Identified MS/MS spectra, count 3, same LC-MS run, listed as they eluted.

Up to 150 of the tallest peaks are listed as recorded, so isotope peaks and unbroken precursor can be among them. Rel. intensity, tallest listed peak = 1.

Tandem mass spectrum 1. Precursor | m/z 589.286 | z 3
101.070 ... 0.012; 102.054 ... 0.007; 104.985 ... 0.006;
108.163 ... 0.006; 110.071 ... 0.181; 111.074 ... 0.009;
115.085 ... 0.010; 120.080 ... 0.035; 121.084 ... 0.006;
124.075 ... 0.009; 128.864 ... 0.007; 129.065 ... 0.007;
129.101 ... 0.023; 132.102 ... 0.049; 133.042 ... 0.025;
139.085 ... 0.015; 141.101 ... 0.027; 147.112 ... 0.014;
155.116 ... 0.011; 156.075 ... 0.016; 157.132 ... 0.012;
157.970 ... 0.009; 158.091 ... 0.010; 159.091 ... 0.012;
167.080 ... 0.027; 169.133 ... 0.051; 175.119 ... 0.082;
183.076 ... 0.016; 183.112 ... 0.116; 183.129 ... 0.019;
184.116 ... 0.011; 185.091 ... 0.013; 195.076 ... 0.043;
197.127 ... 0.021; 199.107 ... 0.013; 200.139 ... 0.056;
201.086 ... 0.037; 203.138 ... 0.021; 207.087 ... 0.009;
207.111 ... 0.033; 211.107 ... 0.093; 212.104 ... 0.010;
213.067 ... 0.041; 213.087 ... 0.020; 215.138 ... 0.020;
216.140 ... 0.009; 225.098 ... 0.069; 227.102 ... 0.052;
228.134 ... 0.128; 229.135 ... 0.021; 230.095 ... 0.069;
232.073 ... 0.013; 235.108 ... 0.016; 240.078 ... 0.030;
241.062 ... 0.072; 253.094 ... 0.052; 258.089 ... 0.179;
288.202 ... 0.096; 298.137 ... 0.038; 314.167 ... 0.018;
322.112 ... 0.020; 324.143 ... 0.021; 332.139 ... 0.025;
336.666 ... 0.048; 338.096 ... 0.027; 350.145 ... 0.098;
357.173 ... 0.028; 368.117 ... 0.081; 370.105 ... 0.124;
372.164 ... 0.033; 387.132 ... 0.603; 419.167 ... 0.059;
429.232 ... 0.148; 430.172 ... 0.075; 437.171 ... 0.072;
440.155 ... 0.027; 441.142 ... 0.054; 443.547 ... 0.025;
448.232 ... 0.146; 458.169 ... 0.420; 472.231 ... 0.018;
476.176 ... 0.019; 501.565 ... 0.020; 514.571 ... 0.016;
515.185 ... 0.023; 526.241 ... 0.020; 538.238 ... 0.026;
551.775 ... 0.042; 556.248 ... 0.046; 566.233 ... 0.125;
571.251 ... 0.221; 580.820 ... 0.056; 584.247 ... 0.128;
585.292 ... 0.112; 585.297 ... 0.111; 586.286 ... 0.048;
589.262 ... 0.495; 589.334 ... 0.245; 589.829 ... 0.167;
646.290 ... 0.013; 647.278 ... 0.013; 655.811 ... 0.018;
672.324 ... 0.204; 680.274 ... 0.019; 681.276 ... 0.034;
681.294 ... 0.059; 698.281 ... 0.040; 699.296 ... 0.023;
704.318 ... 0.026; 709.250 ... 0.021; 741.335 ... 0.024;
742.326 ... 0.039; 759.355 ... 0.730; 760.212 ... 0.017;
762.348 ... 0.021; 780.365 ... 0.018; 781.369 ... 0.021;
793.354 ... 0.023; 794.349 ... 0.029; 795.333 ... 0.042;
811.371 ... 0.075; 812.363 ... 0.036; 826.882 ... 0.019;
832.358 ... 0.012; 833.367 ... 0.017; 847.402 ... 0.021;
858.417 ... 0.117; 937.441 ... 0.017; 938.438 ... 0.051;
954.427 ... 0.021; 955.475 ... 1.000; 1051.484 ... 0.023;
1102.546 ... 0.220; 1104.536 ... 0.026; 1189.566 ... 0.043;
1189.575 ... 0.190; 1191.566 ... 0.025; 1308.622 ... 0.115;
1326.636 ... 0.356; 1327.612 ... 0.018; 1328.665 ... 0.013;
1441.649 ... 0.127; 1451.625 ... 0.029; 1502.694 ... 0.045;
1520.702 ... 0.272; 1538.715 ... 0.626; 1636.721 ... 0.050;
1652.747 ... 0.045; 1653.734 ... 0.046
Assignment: INPDHSFPVSSHC(cam)LR [0.99]
PTMs: carbamidomethylation on C13
Chemical formula: C76H116N24O23S
Theoretical neutral mass: 1764.8366 Da
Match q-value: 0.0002
Stretches of unproven order: none
Peak identities: Imm-H at 110.07 | Imm-H iso1 at 111.07 | Imm-F at 120.08 | Imm-F iso1 at 121.08 | Imm-C(cam) at 133.04 | y1-NH3 at 158.09 | int. PV-CO at 169.13 | y1 at 175.12 | int. PD-CO at 185.09 | int. PV at 197.13 | a2 at 200.14 | int. HS-H2O at 207.09 | int. SF-CO at 207.11 | b2-NH3 at 211.11 | int. NP at 212.10 | int. PD at 213.09 | int. HS at 225.10 | b2 at 228.13 | b2 iso1 at 229.14 | int. SF at 235.11 | int. DH at 253.09 | y2 at 288.20 | b6-NH3++ at 324.14 | y5++ at 336.67 | int. PDH at 350.15 | int. HSF at 372.16 | y3 at 448.23 | y9++ at 551.78 | int. PDHSF at 584.25 | y4 at 585.29 | y10-H2O++ at 586.29 | b6-H2O at 646.29 | b6-NH3 at 647.28 | y5 at 672.32 | int. PDHSFP at 681.29 | y6-NH3 at 742.33 | y6 at 759.36 | b7-H2O at 793.35 | b7-NH3 at 794.35 | b7 at 811.37 | y14++ at 826.88 | y7 at 858.42 | y8 at 955.48 | y9 at 1102.55 | y10 at 1189.58 | y11-H2O at 1308.62 | y11 at 1326.64 | y12 at 1441.65 | y13-H2O at 1520.70 | y13 at 1538.72 | y14 at 1652.75

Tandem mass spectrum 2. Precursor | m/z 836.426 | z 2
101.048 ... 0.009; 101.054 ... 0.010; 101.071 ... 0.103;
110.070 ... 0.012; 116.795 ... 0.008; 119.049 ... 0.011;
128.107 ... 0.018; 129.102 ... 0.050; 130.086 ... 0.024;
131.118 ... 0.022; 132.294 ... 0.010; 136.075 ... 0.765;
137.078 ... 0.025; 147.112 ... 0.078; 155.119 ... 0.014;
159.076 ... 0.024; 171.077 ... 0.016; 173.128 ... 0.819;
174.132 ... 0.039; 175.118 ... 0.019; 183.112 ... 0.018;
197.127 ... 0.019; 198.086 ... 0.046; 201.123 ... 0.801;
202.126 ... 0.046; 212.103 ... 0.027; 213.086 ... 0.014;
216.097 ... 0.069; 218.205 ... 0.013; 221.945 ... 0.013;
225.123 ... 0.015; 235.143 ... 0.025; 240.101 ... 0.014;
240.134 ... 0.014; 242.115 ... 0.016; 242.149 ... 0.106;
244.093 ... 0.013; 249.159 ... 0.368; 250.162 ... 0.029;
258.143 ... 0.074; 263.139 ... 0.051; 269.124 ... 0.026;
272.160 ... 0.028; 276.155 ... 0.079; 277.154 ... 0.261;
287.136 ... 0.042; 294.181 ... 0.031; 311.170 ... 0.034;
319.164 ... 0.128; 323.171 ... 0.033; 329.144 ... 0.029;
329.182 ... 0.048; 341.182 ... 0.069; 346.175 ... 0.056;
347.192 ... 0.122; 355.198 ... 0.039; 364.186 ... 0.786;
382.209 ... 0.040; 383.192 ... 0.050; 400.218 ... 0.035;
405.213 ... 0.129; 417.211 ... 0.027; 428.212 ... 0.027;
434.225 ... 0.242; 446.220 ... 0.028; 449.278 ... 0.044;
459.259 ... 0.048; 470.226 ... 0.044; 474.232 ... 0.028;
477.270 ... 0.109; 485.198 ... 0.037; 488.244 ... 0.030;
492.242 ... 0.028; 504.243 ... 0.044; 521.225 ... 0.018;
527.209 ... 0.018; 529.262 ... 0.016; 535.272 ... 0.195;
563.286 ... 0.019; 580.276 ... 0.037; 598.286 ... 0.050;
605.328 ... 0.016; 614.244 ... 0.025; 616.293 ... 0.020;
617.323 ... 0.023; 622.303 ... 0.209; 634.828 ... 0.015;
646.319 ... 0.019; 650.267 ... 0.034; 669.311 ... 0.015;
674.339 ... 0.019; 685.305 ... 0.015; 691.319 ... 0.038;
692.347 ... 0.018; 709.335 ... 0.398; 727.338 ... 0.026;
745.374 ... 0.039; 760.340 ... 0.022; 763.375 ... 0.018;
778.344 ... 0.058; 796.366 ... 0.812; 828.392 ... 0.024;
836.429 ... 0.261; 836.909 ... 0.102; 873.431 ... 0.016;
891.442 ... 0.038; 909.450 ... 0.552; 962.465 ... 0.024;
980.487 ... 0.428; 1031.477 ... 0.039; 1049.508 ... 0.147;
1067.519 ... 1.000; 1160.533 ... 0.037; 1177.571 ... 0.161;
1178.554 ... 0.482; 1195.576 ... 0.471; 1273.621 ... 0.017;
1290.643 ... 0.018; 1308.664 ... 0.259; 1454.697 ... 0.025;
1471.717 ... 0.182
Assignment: TVYLQSALSSSTSAEK [0.99]
PTMs: none
Chemical formula: C71H118N18O28
Theoretical neutral mass: 1670.8363 Da
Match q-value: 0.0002
Stretches of unproven order: T1-V2
Peak identities: Imm-Q at 101.07 | y1-H2O at 129.10 | y1-NH3 at 130.09 | Imm-Y at 136.08 | Imm-Y iso1 at 137.08 | y1 at 147.11 | int. SA at 159.08 | a2 at 173.13 | a2 iso1 at 174.13 | b2-H2O at 183.11 | int. QS-H2O at 198.09 | b2 at 201.12 | b2 iso1 at 202.13 | int. QS at 216.10 | int. VY-CO at 235.14 | int. LQ at 242.15 | int. YL-CO at 249.16 | int. YL-CO iso1 at 250.16 | y2-H2O at 258.14 | int. VY at 263.14 | int. QSA-H2O at 269.12 | int. SAL at 272.16 | y2 at 276.16 | int. YL at 277.15 | int. QSA at 287.14 | y3-H2O at 329.18 | b3-H2O at 346.18 | y3 at 347.19 | b3 at 364.19 | int. LQSA at 400.22 | int. YLQ at 405.21 | y4 at 434.23 | y9-H2O++ at 446.22 | a4 at 449.28 | b4-H2O at 459.26 | b4 at 477.27 | int. YLQS at 492.24 | y5 at 535.27 | y12++ at 598.29 | b5 at 605.33 | y6 at 622.30 | y13-NH3++ at 646.32 | y7-H2O at 691.32 | y7 at 709.34 | y8 at 796.37 | parent++ at 836.43 | y9-H2O at 891.44 | y9 at 909.45 | y10 at 980.49 | y11-H2O at 1049.51 | y11 at 1067.52 | y12-H2O at 1177.57 | y12-NH3 at 1178.55 | y12 at 1195.58 | y13-H2O at 1290.64 | y13 at 1308.66 | y14-NH3 at 1454.70 | y14 at 1471.72

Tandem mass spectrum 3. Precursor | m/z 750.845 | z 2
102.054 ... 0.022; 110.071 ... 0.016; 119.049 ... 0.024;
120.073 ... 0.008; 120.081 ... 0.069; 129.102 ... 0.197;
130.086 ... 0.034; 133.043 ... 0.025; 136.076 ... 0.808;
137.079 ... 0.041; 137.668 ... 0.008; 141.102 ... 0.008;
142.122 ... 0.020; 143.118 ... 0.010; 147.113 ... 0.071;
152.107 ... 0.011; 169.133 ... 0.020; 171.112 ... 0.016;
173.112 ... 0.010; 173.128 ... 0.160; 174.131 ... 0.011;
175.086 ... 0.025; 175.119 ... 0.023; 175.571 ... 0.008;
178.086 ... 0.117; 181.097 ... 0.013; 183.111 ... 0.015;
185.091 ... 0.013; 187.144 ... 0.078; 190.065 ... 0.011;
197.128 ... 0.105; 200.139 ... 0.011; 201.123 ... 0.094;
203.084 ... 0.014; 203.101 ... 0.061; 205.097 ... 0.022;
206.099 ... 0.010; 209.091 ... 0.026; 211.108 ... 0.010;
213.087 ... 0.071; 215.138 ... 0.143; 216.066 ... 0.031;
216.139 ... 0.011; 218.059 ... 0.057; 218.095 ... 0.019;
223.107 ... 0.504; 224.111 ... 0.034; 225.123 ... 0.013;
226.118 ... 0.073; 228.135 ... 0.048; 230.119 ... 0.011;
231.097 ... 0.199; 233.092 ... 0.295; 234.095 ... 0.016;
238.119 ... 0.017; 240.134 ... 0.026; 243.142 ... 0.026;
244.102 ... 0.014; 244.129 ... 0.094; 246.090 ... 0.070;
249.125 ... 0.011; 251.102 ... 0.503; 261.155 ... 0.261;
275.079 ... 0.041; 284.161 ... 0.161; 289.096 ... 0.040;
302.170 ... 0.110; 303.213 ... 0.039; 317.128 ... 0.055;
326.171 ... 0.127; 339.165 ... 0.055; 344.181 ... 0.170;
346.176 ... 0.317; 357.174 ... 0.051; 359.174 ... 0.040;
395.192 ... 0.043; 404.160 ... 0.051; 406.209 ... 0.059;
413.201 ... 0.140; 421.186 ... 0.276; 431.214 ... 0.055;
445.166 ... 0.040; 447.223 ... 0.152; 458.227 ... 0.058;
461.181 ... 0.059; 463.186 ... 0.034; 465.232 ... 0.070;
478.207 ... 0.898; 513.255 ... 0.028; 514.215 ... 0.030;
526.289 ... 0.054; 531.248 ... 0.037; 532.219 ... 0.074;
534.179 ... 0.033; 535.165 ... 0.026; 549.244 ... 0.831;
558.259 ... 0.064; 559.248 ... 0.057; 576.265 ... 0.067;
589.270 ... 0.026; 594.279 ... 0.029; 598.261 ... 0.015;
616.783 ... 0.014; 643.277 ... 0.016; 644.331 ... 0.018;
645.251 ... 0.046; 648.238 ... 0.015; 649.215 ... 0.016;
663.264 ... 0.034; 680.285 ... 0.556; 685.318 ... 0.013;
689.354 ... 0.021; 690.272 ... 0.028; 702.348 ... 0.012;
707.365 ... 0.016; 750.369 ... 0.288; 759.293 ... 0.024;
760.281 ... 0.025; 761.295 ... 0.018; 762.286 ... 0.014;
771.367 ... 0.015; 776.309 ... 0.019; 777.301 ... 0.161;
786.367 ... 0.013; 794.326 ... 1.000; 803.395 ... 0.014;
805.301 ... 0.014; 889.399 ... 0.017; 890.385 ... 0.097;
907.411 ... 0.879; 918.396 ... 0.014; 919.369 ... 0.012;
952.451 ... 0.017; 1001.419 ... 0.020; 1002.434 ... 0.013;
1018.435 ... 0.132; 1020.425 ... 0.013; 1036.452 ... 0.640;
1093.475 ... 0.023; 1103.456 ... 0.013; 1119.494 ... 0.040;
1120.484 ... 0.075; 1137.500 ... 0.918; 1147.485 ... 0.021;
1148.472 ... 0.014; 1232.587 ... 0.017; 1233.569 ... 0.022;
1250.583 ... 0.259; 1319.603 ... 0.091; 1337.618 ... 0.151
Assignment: YSLTELNMAGC(cam)NK [0.99]
PTMs: carbamidomethylation on C11
Chemical formula: C62H101N17O22S2
Theoretical neutral mass: 1499.6749 Da
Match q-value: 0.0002
Stretches of unproven order: none
Peak identities: Imm-E at 102.05 | y1-H2O at 129.10 | y1-NH3 at 130.09 | Imm-C(cam) at 133.04 | Imm-Y at 136.08 | Imm-Y iso1 at 137.08 | y1 at 147.11 | int. SL-CO at 173.13 | int. SL-CO iso1 at 174.13 | int. SL-H2O at 183.11 | int. LT-CO at 187.14 | int. GC(cam)-CO at 190.07 | int. LT-H2O at 197.13 | int. LN-CO at 200.14 | int. SL at 201.12 | int. MA at 203.08 | int. TE-CO at 203.10 | int. TE-H2O at 213.09 | int. LT at 215.14 | int. LT iso1 at 216.14 | int. GC(cam) at 218.06 | int. NM-CO at 218.10 | a2 at 223.11 | a2 iso1 at 224.11 | int. LN at 228.14 | int. TE at 231.10 | b2-H2O at 233.09 | b2-H2O iso1 at 234.10 | y2-NH3 at 244.13 | int. NM at 246.09 | b2 at 251.10 | y2 at 261.16 | int. C(cam)N at 275.08 | int. SLT-H2O at 284.16 | int. AGC(cam) at 289.10 | int. SLT at 302.17 | int. NMA at 317.13 | int. LTE-H2O at 326.17 | int. ELN-H2O at 339.17 | int. LTE at 344.18 | b3-H2O at 346.18 | int. ELN at 357.17 | int. LNM at 359.17 | y3-NH3 at 404.16 | y3 at 421.19 | int. SLTE at 431.21 | b4-H2O at 447.22 | int. TELN at 458.23 | y4-NH3 at 461.18 | b4 at 465.23 | y4 at 478.21 | y5-NH3 at 532.22 | y5 at 549.24 | b5-H2O at 576.27 | b5 at 594.28 | y6-NH3 at 663.26 | y6 at 680.29 | b6-H2O at 689.35 | b6 at 707.37 | y7-NH3 at 777.30 | y7 at 794.33 | b7-H2O at 803.40 | y8-NH3 at 890.39 | y8 at 907.41 | b8 at 952.45 | y9-H2O at 1018.44 | y9 at 1036.45 | y10-H2O at 1119.49 | y10-NH3 at 1120.48 | y10 at 1137.50 | y11-NH3 at 1233.57 | y11 at 1250.58 | y12-H2O at 1319.60 | y12 at 1337.62

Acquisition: Digestion enzyme: trypsin. The experiment used Orbitrap Fusion Lumos as its mass spectrometer.